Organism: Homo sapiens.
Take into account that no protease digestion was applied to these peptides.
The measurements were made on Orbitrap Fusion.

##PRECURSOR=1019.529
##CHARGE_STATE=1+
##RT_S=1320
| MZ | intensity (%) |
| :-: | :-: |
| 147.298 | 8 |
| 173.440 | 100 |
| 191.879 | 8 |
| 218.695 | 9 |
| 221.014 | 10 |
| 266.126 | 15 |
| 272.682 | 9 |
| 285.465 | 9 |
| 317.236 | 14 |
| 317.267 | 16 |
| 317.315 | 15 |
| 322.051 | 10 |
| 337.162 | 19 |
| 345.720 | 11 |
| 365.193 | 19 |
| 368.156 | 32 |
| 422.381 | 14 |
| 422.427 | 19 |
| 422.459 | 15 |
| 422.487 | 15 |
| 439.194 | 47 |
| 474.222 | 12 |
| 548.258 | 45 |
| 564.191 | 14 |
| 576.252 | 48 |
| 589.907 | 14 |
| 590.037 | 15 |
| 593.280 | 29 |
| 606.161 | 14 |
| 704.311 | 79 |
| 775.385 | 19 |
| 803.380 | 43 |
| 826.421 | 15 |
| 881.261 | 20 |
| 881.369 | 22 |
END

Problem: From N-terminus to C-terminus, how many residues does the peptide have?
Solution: The peptide is 9 residues long.

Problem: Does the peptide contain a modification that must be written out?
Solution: No modification to report.

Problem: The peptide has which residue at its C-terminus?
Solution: V, valine.

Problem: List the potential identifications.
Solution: TEHAHQVVV
Confidence in the match: firm, 99%

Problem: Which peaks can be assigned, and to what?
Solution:
* 337.162 = internal-AHQ
* 365.193 = internal-HQV
* 368.156 = b3
* 439.194 = b4
* 474.222 = internal-HAHQ
* 548.258 = a5
* 576.252 = b5
* 704.311 = b6
* 775.385 = a7
* 803.380 = b7